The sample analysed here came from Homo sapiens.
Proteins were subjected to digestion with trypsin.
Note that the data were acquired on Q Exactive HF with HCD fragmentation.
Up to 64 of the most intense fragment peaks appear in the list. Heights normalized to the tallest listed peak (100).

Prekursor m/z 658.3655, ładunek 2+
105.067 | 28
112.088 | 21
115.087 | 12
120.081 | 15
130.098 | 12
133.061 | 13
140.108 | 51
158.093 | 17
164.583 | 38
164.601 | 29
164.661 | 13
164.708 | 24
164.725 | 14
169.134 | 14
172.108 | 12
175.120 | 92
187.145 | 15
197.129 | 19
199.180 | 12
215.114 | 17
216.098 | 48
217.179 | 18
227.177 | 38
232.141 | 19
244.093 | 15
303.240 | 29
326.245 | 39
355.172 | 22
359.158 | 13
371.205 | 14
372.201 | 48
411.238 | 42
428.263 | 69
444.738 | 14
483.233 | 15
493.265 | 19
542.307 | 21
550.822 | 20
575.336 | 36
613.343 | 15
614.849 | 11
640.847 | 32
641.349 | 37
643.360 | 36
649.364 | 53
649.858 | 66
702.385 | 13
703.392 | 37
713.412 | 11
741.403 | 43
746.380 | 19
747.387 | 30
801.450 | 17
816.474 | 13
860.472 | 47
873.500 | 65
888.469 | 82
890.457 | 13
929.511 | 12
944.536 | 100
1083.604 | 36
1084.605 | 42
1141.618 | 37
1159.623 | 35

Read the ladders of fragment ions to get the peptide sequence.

The precursor, m/z 658.3655 with charge state 2+, has neutral mass 1314.716 Da.

Reading from the C-terminal end, the y series starts at water plus a proton (19.018):
y1 175.120: +156.102 = R
y2 232.141: +57.021 = G
y4 428.263: +196.122 = a gap that could be P + V
y5 575.336: +147.073 = F
y6 703.392: +128.056 = Q
y7 816.474: +113.082 = L/I
y8 873.500: +57.026 = G
y9 944.536: +71.036 = A
The whole peptide (MH+) lies 371.19 above the last y ion, matching an open gap

Here is the b series, read from the N-terminus and starting from a proton (1.007):
b2 216.098: +215.091 = a gap that could be N + T, or Q + S
b3 372.201: +156.103 = R
b 613.343: +241.142 = a gap that could be L/I + Q
b 741.403: +128.060 = Q
b 888.469: +147.066 = F
b 1084.605: +196.136 = a gap that could be P + V
b 1141.618: +57.013 = G
What remains between the final b ion and the whole peptide (MH+, less water)? 156.10 = R

What the steps support is [215.091]RAGLQF[196.136]GR; they leave the rest open. Read L as L or I.

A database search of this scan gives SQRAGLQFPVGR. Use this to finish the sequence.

SQ accounts for the 215.091 gap (calc. 215.091).
PV accounts for the 196.136 gap (calc. 196.121).
The peptide's calculated mass is 1314.716 Da.

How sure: 0.99
Peak assignments:
112.088	immonium R-NH3
120.081	immonium F
158.093	y1-NH3
169.134	internal-PV-CO
175.120	y1
197.129	internal-PV
215.114	y2-NH3
216.098	b2
232.141	y2
355.172	b3-NH3
371.205	b7++
372.201	b3
411.238	y4-NH3
428.263	y4
444.738	b8++
483.233	b5-NH3
493.265	b9++
542.307	y10-NH3++
550.822	y10++
575.336	y5
613.343	b6
614.849	y11++
649.364	prec-H2O++
649.858	prec-NH3++
703.392	y6
713.412	a7
741.403	b7
816.474	y7
860.472	a8
873.500	y8
888.469	b8
944.536	y9
1083.604	y10-NH3
1084.605	b10
1141.618	b11